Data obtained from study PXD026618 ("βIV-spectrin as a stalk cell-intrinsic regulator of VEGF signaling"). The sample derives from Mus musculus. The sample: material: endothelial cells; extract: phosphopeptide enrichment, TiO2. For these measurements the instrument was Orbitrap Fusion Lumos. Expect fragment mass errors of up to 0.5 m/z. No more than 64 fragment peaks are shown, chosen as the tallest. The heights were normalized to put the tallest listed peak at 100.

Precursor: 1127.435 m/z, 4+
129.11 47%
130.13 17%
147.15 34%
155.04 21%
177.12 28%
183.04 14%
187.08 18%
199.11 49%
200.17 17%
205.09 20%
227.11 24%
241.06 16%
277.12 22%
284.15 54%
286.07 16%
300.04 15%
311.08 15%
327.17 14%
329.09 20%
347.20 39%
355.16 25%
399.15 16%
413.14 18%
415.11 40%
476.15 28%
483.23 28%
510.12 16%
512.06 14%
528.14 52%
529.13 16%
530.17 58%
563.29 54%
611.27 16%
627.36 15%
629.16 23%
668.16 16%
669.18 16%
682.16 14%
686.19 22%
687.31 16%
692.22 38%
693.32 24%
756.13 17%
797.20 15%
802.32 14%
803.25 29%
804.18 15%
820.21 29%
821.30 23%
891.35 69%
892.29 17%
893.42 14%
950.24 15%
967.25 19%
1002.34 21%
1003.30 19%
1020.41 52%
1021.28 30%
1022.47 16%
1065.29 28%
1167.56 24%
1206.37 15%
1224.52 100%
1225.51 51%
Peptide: none found